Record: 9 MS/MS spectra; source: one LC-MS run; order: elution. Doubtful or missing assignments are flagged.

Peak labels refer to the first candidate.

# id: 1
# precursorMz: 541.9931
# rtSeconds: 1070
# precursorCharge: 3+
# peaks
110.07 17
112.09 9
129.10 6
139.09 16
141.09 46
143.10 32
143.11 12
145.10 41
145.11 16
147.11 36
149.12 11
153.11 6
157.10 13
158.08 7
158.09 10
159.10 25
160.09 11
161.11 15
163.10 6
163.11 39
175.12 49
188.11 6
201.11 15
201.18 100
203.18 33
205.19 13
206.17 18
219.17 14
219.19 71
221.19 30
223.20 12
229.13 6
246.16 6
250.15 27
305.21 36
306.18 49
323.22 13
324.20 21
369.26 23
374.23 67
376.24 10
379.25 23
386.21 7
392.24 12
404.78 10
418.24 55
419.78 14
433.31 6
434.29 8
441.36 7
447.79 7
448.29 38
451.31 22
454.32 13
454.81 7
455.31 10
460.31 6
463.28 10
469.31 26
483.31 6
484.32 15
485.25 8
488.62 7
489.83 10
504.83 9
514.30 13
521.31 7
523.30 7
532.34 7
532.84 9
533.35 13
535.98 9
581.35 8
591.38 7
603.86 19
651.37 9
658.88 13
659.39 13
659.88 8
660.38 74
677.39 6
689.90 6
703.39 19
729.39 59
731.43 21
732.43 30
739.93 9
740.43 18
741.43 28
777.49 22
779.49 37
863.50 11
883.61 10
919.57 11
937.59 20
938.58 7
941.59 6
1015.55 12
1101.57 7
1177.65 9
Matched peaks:
175.12 → y1
246.16 → y2
418.24 → y4
729.39 → y7
581.35 → y8(2+)
392.24 → b1
463.28 → b2
448.29 → b3(2+)
603.86 → b6(2+)
689.90 → b8(2+)
158.09 → y1-NH3
229.13 → y2-NH3
201.11 → y4-NH3(2+)
535.98 → p-H2O(3+)
112.09 → immonium R-NH3
Possible sequences:
#1 (+304.21)-SAK(+304.21)PVDTAAR | 0.99
PTMs: an iTRAQ 8-plex tag on the N-terminus and an iTRAQ 8-plex tag on K3 | Theoretical neutral mass: 1622.9565 Da | Mass error: +0.6 ppm | Bond coverage: 6 of 9 | Source protein: RRM domain-containing protein (C7M84_015989, A0A423SPB5)

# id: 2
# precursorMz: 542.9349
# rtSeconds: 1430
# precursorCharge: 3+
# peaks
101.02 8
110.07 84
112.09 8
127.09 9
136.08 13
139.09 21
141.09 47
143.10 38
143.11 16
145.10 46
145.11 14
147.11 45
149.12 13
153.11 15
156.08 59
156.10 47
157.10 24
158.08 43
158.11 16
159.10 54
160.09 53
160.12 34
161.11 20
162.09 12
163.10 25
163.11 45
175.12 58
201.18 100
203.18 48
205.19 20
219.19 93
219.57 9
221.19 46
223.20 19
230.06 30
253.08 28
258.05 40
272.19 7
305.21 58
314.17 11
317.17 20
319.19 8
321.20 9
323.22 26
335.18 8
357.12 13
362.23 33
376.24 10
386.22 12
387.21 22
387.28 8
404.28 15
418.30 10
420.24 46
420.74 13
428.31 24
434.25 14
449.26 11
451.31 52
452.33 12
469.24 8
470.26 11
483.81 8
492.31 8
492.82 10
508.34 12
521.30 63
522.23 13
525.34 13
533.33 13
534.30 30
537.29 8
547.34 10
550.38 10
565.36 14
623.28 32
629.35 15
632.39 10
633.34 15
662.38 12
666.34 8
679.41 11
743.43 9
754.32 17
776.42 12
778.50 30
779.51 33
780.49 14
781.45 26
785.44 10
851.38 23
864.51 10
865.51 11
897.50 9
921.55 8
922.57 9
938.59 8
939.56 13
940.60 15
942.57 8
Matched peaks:
175.12 → y1
522.23 → y4
623.28 → y5
754.32 → y6
851.38 → y7
547.34 → b2
662.38 → b3
776.42 → b4
112.09 → immonium R-NH3
Possible sequences:
#1 K(+304.21)NDNPMTSMER | 0.85
#2 other | 0.15
PTMs: an iTRAQ 8-plex tag on K1 | Theoretical neutral mass: 1625.7808 Da | Mass error: +1.3 ppm | Bond coverage: 7 of 10 | Source protein: Putative mucin-5AC (C7M84_005233, A0A423TI79)

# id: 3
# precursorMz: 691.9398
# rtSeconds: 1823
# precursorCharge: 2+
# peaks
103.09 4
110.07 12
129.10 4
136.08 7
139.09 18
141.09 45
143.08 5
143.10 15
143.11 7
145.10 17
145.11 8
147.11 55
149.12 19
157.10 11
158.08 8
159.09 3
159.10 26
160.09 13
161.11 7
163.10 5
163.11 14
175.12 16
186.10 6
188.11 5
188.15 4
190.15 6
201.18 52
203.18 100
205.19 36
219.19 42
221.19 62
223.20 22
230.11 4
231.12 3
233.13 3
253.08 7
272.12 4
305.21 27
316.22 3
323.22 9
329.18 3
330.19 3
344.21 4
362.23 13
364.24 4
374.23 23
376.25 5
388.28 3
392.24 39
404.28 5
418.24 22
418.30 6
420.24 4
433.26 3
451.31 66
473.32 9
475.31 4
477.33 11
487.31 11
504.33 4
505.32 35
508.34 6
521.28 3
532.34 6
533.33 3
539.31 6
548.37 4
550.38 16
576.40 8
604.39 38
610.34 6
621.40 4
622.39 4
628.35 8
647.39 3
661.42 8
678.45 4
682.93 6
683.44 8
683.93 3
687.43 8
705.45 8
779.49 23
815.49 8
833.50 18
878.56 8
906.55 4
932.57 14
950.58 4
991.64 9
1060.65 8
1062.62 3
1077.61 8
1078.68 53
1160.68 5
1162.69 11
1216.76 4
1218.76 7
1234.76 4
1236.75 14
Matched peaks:
451.31 → y1
550.38 → y2
678.45 → y3
779.49 → y4
878.56 → y5
991.64 → y6
392.24 → b1
505.32 → b2
604.39 → b3
705.45 → b4
833.50 → b5
932.57 → b6
661.42 → y3-NH3
487.31 → b2-H2O
687.43 → b4-H2O
815.49 → b5-H2O
364.24 → a1
477.33 → a2
576.40 → a3
682.93 → p-H2O(2+)
683.44 → p-NH3(2+)
329.18 → int(VTQ)
Possible sequences:
#1 (+304.21)-SLVTQVK(+304.21) | 0.99
PTMs: an iTRAQ 8-plex tag on the N-terminus and an iTRAQ 8-plex tag on K7 | Theoretical neutral mass: 1381.8754 Da | Mass error: -7.5 ppm | Bond coverage: 6 of 6 | Source protein: GH5 family protein GH5E (C7M84_015683, A0A423SQ44)

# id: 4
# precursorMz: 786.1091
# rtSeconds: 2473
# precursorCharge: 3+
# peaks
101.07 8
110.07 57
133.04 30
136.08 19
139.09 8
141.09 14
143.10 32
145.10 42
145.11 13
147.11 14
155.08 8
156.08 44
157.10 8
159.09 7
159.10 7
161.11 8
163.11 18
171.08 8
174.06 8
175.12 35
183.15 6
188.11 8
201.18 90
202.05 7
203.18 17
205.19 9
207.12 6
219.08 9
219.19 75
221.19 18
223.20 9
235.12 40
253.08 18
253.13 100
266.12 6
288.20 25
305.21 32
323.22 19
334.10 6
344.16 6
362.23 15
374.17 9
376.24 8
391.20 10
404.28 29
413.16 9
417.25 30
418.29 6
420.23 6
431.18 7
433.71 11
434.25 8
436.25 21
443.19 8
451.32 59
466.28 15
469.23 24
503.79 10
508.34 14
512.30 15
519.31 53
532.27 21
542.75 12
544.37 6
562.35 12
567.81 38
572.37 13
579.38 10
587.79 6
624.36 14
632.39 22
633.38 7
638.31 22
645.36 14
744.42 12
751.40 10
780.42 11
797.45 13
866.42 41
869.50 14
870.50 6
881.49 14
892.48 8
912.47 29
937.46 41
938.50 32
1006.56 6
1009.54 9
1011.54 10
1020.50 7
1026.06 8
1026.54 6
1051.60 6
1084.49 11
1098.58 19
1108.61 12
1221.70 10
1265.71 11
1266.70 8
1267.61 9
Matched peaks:
175.12 → y1
288.20 → y2
417.25 → y3
532.27 → y4
645.36 → y5
744.42 → y6
881.49 → y7
1009.54 → y8
1108.61 → y9
1221.70 → y10
892.48 → y15(2+)
362.23 → b1
572.37 → b3
869.50 → b6
1006.56 → b7
503.79 → b7(2+)
567.81 → b8(2+)
624.36 → b9(2+)
797.45 → b12-H2O(2+)
1026.06 → b16-NH3(2+)
544.37 → a3
101.07 → immonium Q
110.07 → immonium H
Possible sequences:
#1 (+304.21)-GPLPAEHQIVQHVLN(+0.98)EIR via the M+1 peak | 0.90
PTMs: an iTRAQ 8-plex tag on the N-terminus and deamidation on N15 | Theoretical neutral mass: 2354.3013 Da | Bond coverage: 14 of 17 | Source protein: SRA1/Sec31 domain-containing protein (C7M84_014419, A0A423STH5)

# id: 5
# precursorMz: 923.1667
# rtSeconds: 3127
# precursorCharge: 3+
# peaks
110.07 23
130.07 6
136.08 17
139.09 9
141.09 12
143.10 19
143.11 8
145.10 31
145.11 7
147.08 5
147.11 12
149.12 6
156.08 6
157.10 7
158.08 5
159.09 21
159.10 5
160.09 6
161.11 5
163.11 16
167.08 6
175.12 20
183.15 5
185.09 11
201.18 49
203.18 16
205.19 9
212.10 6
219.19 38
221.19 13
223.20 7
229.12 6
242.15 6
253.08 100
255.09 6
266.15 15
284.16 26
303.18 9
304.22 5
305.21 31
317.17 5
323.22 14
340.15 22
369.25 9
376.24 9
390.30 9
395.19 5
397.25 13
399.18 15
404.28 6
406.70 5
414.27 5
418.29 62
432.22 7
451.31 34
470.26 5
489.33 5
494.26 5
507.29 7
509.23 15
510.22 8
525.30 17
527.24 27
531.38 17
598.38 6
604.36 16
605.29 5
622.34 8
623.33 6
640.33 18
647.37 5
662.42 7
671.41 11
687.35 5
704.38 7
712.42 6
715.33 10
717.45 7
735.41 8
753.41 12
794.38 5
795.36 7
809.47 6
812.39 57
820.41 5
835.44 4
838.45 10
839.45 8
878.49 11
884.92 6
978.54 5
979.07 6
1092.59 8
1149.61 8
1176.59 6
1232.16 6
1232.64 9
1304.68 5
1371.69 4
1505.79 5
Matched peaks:
175.12 → y1
303.18 → y3
432.22 → y4
715.33 → y7
812.39 → y8
406.70 → y8(2+)
1505.79 → y11
753.41 → y11(2+)
838.45 → y13(2+)
418.29 → b1
531.38 → b2
662.42 → b3
878.49 → b5
1092.59 → b7
1149.61 → b8
978.54 → b12(2+)
794.38 → y8-H2O
795.36 → y8-NH3
390.30 → a1
510.22 → int(PPGEE)
Possible sequences:
#1 (+304.21)-ILMTDVDGIFNK(+304.21)PPGEEGAR | 0.99
PTMs: an iTRAQ 8-plex tag on the N-terminus and an iTRAQ 8-plex tag on K12 | Theoretical neutral mass: 2766.4836 Da | Mass error: -1.9 ppm | Bond coverage: 12 of 19 | Source protein: Pyrroline-5-carboxylate synthetase (C7M84_005978, A0A3R7SUC6)

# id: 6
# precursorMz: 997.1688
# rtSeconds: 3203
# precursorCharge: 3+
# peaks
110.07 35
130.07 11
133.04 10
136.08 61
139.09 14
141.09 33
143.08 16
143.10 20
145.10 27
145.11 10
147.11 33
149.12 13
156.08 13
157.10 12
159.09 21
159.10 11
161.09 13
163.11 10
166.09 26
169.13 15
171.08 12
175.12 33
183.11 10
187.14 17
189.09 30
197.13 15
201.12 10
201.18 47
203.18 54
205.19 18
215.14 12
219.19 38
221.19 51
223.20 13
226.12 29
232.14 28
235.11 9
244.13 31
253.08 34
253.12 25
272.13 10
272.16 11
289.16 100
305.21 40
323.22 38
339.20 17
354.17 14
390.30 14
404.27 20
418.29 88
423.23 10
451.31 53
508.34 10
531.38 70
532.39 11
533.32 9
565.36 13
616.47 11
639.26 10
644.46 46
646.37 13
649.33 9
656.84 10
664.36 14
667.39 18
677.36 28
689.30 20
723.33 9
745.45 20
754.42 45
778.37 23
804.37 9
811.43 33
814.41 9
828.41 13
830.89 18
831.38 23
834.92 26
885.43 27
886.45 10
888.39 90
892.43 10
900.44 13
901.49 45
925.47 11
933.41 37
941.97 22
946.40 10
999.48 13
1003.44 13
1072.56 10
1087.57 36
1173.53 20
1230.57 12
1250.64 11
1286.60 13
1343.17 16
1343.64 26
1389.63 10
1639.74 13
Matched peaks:
175.12 → y1
289.16 → y2
689.30 → y6
1003.44 → y8
1389.63 → y12
830.89 → y14(2+)
888.39 → y15(2+)
1173.53 → y20(2+)
1286.60 → y22(2+)
418.29 → b1
531.38 → b2
644.46 → b3
272.13 → y2-NH3
390.30 → a1
616.47 → a3
133.04 → immonium C(cam)
159.09 → immonium W
831.38 → y14(2+) iso1
Possible sequences:
#1 (+304.21)-LLLPVVC(+57.02)N(+0.98)DRDASVEWQPMGDNR | 0.85
#2 other | 0.15
PTMs: an iTRAQ 8-plex tag on the N-terminus, carbamidomethylation on C7 and deamidation on N8 | Theoretical neutral mass: 2988.4740 Da | Mass error: +3.5 ppm | Bond coverage: 10 of 22 | Source protein: Neuroglian (C7M84_016522, A0A3R7PG69)

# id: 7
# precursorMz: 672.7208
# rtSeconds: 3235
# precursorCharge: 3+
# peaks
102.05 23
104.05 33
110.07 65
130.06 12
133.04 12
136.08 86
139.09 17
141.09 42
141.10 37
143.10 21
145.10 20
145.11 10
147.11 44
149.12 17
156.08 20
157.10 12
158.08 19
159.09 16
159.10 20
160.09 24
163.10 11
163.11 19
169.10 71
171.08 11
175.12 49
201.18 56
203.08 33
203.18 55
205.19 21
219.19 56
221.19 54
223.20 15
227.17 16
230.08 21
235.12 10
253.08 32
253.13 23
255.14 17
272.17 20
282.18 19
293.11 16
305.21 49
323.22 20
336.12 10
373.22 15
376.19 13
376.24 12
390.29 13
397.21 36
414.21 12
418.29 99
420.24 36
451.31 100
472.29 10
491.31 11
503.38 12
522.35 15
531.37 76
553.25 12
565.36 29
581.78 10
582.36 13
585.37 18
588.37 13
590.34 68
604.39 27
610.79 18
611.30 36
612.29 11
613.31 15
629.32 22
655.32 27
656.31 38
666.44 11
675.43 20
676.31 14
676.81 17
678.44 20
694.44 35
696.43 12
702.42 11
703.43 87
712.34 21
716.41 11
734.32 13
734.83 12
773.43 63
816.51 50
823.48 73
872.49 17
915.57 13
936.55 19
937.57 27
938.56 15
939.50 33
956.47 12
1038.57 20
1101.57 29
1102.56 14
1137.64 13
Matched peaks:
175.12 → y1
272.17 → y2
373.22 → y3
472.29 → y4
585.37 → y5
716.41 → y6
773.43 → y7
872.49 → y8
1101.57 → y10
420.24 → b1
590.34 → b3
703.43 → b4
816.51 → b5
915.57 → b6
255.14 → y2-NH3
675.43 → a4
104.05 → immonium M
Possible sequences:
#1 (+304.21)-DIGILVNN(+0.98)VGMLVTPR | 0.50
#2 (+304.21)-DIGILVN(+0.98)NVGMLVTPR | 0.40
#3 other | 0.10
Source protein: Inactive hydroxysteroid dehydrogenase-like protein 1 (C7M84_002736, A0A3R7P8K1)

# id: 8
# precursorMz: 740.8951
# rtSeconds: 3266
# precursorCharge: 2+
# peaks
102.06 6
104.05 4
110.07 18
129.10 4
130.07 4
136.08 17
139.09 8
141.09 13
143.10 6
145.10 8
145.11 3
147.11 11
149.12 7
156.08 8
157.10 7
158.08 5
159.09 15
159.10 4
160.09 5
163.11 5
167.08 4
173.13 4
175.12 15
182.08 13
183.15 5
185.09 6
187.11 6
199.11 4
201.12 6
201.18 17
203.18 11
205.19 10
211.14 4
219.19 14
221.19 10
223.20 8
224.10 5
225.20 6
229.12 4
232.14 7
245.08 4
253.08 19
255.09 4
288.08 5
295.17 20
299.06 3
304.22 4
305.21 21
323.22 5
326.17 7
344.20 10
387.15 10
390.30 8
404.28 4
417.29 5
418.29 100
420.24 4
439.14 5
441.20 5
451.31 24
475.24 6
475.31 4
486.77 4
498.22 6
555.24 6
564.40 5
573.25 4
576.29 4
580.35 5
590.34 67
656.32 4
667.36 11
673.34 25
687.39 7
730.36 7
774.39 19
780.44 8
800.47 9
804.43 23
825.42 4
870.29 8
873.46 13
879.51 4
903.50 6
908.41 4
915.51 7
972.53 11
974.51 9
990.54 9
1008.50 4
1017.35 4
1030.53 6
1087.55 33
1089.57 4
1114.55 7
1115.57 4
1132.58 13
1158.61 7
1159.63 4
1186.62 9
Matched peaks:
182.08 → y1
295.17 → y2
418.29 → b1
475.31 → b2
590.34 → b3
687.39 → b4
800.47 → b5
915.51 → b6
1030.53 → b7
1087.55 → b8
1186.62 → b9
390.30 → a1
1158.61 → a9
288.08 → int(DDG)
326.17 → int(DPL)
387.15 → int(DDGV)
136.08 → immonium Y
Possible sequences:
#1 (+304.21)-LGDPLDDGVLY | 0.99
PTMs: an iTRAQ 8-plex tag on the N-terminus | Theoretical neutral mass: 1479.7764 Da | Mass error: -0.5 ppm | Bond coverage: 10 of 10 | Source protein: aldehyde dehydrogenase (NAD(+)) (C7M84_005178, A0A3R7PT34)

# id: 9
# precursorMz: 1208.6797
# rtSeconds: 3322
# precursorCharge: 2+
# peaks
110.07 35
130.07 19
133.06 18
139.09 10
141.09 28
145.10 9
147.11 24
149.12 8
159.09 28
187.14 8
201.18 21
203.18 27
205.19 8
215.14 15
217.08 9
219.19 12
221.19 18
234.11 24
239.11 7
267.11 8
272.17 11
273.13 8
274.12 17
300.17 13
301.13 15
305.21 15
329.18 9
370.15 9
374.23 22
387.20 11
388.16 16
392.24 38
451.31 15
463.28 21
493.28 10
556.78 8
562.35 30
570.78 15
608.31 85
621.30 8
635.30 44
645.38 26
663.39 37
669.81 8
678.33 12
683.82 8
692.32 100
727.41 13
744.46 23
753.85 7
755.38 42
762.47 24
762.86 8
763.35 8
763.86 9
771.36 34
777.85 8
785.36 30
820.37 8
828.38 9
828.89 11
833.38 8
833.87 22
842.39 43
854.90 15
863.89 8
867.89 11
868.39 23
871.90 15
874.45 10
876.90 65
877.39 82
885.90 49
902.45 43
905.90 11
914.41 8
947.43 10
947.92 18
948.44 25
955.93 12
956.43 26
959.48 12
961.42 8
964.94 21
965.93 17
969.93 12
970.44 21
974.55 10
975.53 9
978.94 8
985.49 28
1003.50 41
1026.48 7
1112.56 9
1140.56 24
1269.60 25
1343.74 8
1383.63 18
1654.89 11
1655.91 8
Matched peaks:
451.31 → y1
1343.74 → y9
1654.89 → y12
392.24 → b1
463.28 → b2
562.35 → b3
663.39 → b4
762.47 → b5
974.55 → b7
645.38 → b4-H2O
744.46 → b5-H2O
Possible sequences:
#1 (+304.21)-SAVTVPDVPSFATLFEK(+304.21) | 0.80
#2 other | 0.20

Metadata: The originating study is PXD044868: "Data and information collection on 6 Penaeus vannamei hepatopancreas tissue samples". The origin of the sample is Penaeus vannamei. Sample conditions: material: hepatopancreas; treatment: white spot syndrome virus infection; time: 12 h post infection. Proteins were cut into peptides with trypsin. MS used: Q Exactive HF.